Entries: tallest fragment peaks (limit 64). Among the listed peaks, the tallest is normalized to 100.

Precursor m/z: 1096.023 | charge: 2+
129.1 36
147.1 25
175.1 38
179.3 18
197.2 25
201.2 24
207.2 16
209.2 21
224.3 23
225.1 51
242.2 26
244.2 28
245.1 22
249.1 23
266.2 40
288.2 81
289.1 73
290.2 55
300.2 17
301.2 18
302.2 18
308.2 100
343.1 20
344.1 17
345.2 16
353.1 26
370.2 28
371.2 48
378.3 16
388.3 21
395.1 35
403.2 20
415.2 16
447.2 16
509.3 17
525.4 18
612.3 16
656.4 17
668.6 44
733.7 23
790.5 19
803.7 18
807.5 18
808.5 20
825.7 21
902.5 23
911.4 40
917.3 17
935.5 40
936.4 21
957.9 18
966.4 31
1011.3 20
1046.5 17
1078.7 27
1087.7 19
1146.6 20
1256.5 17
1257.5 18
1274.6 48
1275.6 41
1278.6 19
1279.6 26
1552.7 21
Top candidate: VAHSFNC[+57.0215]TPIEGMLSHQLK plus a sodium ion in place of a proton (+21.982 Da), site not determined
Reliability: high
Species: Homo sapiens
Measured neutral mass: 2190.031 Da
Assignments:
147.1: y1
388.3: y3
525.4: y4
612.3: y5
1274.6: y11
825.7: y14^2
1011.3: y17^2
308.2: b3
395.1: b4
656.4: b6
917.3: b8
1278.6: b11
668.6: b12^2
790.5: b14^2
902.5: b16^2
966.4: b17^2
129.1: y1-H2O
242.2: y2-H2O
370.2: y3-H2O
371.2: y3-NH3
1256.5: y11-H2O
1046.5: y18^2 or y9-H2O
1275.6: y11+i

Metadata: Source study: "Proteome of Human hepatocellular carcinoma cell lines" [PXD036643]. The sample under study is from Homo sapiens. Conditions of this sample: run type: fraction series; strain: HCCLM3; material: cultured cells; health: hepatocellular carcinoma; medium: DMEM with 10% fetal bovine serum; extract: whole-cell lysate tryptic peptides, high-pH reversed-phase fractionated; fraction: 1. Digestion was done with trypsin. Acquisition details: instrument Q Exactive HF, fragmentation HCD. Low-resolution MS/MS; allow 0.5 m/z on fragment masses.